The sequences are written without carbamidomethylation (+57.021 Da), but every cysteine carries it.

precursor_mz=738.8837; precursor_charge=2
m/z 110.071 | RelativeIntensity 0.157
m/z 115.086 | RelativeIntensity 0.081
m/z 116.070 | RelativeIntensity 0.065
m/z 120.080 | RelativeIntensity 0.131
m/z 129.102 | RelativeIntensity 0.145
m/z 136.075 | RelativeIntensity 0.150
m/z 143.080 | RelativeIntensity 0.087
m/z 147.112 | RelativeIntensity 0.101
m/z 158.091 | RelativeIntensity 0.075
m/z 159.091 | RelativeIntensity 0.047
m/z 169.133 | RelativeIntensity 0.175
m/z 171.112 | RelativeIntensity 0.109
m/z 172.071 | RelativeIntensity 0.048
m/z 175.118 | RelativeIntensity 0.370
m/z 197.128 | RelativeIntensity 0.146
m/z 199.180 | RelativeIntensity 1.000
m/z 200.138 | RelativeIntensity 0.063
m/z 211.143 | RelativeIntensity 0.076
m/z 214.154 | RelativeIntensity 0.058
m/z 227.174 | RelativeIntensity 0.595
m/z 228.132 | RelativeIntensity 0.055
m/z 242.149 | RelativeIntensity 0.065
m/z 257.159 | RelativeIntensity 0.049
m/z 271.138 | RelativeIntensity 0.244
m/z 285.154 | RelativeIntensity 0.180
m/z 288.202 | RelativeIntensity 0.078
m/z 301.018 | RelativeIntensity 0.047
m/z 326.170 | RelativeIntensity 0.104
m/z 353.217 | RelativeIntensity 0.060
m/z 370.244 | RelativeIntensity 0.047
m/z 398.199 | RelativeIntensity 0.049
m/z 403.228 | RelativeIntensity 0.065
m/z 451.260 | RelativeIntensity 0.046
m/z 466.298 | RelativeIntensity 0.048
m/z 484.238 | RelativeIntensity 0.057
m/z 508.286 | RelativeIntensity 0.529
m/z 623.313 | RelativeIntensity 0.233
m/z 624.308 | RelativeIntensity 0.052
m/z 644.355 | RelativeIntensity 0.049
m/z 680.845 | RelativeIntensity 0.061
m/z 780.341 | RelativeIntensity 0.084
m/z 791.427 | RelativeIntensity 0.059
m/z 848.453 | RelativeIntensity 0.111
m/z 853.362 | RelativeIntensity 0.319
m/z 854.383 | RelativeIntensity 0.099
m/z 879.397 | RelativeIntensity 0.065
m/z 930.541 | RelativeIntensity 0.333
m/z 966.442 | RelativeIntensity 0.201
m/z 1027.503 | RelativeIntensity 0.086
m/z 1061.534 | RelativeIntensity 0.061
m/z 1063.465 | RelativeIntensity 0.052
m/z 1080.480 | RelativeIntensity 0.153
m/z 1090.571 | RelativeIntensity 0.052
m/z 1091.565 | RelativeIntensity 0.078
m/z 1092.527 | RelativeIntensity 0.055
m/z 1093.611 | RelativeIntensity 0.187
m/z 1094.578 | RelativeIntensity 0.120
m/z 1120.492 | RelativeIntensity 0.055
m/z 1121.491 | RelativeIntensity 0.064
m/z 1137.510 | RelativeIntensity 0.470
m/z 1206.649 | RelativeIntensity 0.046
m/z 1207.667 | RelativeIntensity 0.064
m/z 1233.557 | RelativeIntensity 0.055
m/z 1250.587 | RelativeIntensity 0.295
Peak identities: 136.075 immonium Y, 158.091 y1-NH3, 171.112 IG internal, 172.071 GN internal, 175.118 y1, 199.180 a2, 200.138 NL-CO internal, 227.174 b2, 228.132 NL internal, 285.154 IGN internal, 288.202 y2, 451.260 y3, 508.286 y4, 623.313 y5, 853.362 y7, 966.442 y8, 1063.465 y9-NH3, 1080.480 y9, 1120.492 y10-NH3, 1121.491 y10-NH3+i, 1137.510 y10, 1233.557 y11-NH3, 1250.587 y11
Match: LIIGNLDDDGYLR
Confidence in the match: 0.99
Chemical formula: C65H105N17O22; Precursor error: -6.2 ppm; Matched intensity: 58%; Bond coverage: 10 of 12; Protein: RNA polymerase, sigma-54 (Sigma N) factor (rpoN, A0A0K2G9L8); Protein positions: 157-169; Taxon: Nitrospira moscoviensis; Measured neutral mass: 1475.753 Da; Order taken from the database: none

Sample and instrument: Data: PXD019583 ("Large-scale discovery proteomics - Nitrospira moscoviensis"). Organism of origin: Nitrospira moscoviensis. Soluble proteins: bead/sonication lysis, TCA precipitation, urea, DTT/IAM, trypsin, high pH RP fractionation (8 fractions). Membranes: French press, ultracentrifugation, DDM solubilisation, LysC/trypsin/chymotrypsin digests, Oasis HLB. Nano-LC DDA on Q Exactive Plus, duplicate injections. Experimental condition: run type: fraction series; strain: M-1; genome: NZ_CP011801.1; material: cells; medium: NOB mineral salts medium with nitrite; setting: membrane bioreactor, steady state; extract: soluble protein fraction, high pH reversed-phase fractionated; fraction: high pH fraction 8. The sample was digested using trypsin.